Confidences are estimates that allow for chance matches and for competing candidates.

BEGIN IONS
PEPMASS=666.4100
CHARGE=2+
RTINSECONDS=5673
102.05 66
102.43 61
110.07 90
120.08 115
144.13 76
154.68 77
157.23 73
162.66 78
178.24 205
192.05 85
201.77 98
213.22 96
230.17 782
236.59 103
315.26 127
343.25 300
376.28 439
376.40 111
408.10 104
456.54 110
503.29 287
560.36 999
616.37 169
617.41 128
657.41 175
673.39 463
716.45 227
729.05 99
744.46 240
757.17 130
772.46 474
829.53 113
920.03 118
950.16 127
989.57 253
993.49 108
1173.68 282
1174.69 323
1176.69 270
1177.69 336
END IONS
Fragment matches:
ion	m/z
y1 +K[+229.1629]	376.28
y3 +PS	560.36
y5 +GV	716.45
y6 +L	829.53
y7 +C[+57.0215]	989.57
b1 +[+229.1629]-L	343.25
b2 +C[+57.0215]	503.29
b3 +L	616.37
b4 +G	673.39
b5 +V	772.46
a1	315.26
a5	744.46
parent-18^2	657.41
whole tag	230.17
Call: [+229.1629]-LC[+57.0215]LGVPSK[+229.1629] 0.99
Mods: a TMT 6/10/11-plex tag on the N-terminus, carbamidomethylation on C2 and a TMT 6/10/11-plex tag on K8
Monoisotopic mass: 1330.8048 Da
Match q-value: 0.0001
Protein match: Mannose receptor C-type 1 (MRC1, A0ABI7XE34)
Position in protein: 73-80
Taxon: Felis catus
Measured neutral mass: 1330.805 Da
Order not fixed by the main ion series: P6-S7

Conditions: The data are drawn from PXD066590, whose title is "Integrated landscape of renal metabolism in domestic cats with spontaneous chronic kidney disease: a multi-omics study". Organism(s): Felis catus. The sample: material: kidney medulla. Protease: trypsin. What were the spectra measured on? Orbitrap Fusion Lumos.